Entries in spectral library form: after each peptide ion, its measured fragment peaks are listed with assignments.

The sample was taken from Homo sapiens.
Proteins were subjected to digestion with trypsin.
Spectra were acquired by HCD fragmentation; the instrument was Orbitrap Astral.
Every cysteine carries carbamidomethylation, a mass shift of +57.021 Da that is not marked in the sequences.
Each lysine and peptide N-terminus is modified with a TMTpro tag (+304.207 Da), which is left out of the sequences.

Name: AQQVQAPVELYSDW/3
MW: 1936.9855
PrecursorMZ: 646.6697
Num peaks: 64
136.075 46 imm Y
143.073 19
159.092 23 imm W
169.134 24
188.071 88
197.128 46
205.097 90 y1
215.139 18
248.192 13
256.130 13
268.169 18
271.139 14
293.112 17
309.673 11
316.688 28
320.125 43 y2
326.171 38 int. PVE
352.223 16
357.707 17
366.226 21
371.699 17
376.253 42 b1
379.202 23
382.739 19
397.212 20
409.217 14
416.735 20
417.245 14
420.239 28
428.790 13
430.751 13
453.325 14
465.771 80
504.310 49 b2
569.315 11
583.322 13
619.388 16
632.368 91 b3
651.383 13
658.334 23
692.042 62
718.375 19
731.439 18 b4
735.450 23
763.405 30
774.008 51
801.432 31
822.422 36
859.491 92 b5
865.611 19
869.010 38
896.394 18
919.062 21
921.517 34
925.273 13
930.533 54 b6
939.573 21
977.832 21
984.001 20
1009.472 13
1044.210 100
1109.228 49
1208.558 13
1227.767 11
Confidence in the match: 0.99

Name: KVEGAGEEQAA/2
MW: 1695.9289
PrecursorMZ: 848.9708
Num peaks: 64
161.092 6 y2
183.077 9
230.170 19
240.098 15 int. EQ-H2O
258.107 15 int. EQ
271.139 16 y3-H2O
305.215 21 whole tag
323.230 7
324.709 5
369.262 29
418.794 10
462.198 5
483.315 31
492.318 5
511.831 7
533.356 16
547.348 27 b5++
575.855 14 b6++
580.386 8
608.380 7
613.856 5
626.377 15
640.375 92 b7++
679.451 9
690.903 44
695.893 11 b8-H2O++
704.898 100 b8++
713.413 28
737.519 21 b1
745.920 7
754.927 22
768.927 74 b9++
781.442 5
790.449 7
803.496 6
804.448 5 b10++
808.499 11
811.504 9
827.467 12
834.475 18
836.585 20 b2
839.978 10 precursor-H2O++
840.455 30 precursor-NH3++
932.546 13
965.634 6 b3
1022.643 7 b4
1093.696 10 b5
1118.625 6
1122.614 6
1150.705 9 b6
1233.650 6
1251.656 8
1357.694 6
1359.737 6
1363.703 8
1376.713 8
1379.734 9
1380.788 11
1408.808 6 b8
1446.752 9
1452.761 10
1464.781 8
1539.810 6
1540.814 7
Confidence in the match: 0.99

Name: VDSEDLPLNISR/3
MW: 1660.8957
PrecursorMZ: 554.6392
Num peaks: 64
110.071 27
120.080 18
136.077 17
175.090 8
175.118 22 y1
183.149 14
187.109 9
188.647 8
262.149 8 y2
305.213 9 whole tag
317.196 17
323.224 23
344.160 12
350.210 36 y6++
354.699 8
358.709 9
404.282 10 b1
417.267 9
431.248 10
448.297 9
476.322 8
478.324 9
482.776 11
487.297 11
489.277 23 y4
500.272 15
504.617 8
519.312 19 b2
533.335 9
536.072 10
557.324 15
557.393 13
564.406 9
572.272 8
574.297 8
576.270 8
588.401 8
600.365 8
600.846 11
602.360 10 y5
603.351 11
636.862 7
659.060 13
677.398 23
680.342 8
681.402 7 y6-H2O
688.071 14
699.413 100 y6
701.483 8
711.424 7
747.173 18
810.556 8
812.502 13 y7
838.945 27
841.926 33
850.411 56 b5
927.526 15 y8
929.209 9
931.901 10
936.514 28
980.521 8
1001.023 9
1039.037 8
1130.042 12
Confidence in the match: 0.98

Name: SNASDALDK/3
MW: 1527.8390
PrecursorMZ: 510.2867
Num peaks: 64
136.076 9
141.065 2 int. AS-H2O
157.133 5 int. AL-CO
159.076 2 int. AS
175.119 2
185.128 2 int. AL
203.067 6 int. SD
209.652 2
228.097 4
229.119 3 int. LD
230.170 8
253.648 2
256.092 4 int. ASD-H2O
274.103 4 int. ASD
289.166 12
301.166 5
305.214 11 whole tag
309.681 2
310.170 2
314.669 3
315.164 9
323.677 8
332.682 7
358.680 2
372.676 4
374.234 2
376.254 3
381.192 3
388.289 7
390.194 4
392.248 5 b1
425.717 5
433.271 3
447.288 5
451.319 53 y1
464.313 2
482.257 4
488.279 2 b2-H2O
505.297 3
506.289 59 b2
547.328 3
548.338 5 y2-H2O
549.329 4 a3
559.316 2 b3-H2O
565.345 5
566.347 100 y2
574.329 2
575.346 4
576.330 3
577.326 25 b3
629.321 2
636.363 3 a4
646.347 5 b4-H2O
663.365 2
664.359 7 b4
679.432 15 y3
750.467 3 y4
761.376 3 b5-H2O
762.368 4
778.383 3
779.385 52 b5
822.429 2 a6
833.439 3
850.423 22 b6
Confidence in the match: 0.99

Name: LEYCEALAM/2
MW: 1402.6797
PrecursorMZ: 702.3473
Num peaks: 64
120.082 23
136.076 41 imm Y
157.133 21
178.165 15
181.098 19
221.095 37 y2
224.102 15
228.135 18
232.177 15
261.761 13
274.672 23
281.194 13
299.134 20
305.215 41 whole tag
323.138 13
399.166 21
402.231 15
418.303 68 b1
435.719 19
504.256 15
527.363 13
546.358 14
547.343 100 b2
561.327 37
561.363 15
571.370 52
599.314 27
603.378 20
630.342 23
633.326 16
693.248 19
710.403 25 b3
710.448 22
734.476 43
742.408 40
765.781 45
778.618 62
779.425 59
798.473 13
800.301 16
806.579 88
838.460 45
842.436 14 a4
853.406 18
870.442 17 b4
887.449 35
898.432 13
908.473 16
926.482 18
947.499 19
950.466 15
992.211 83
999.479 100 b5
1022.513 73
1068.618 13
1070.512 49 b6
1074.516 13
1112.537 26
1129.549 14
1147.625 26
1201.629 18
1409.575 22
1605.935 16
1795.946 14
Confidence in the match: 0.99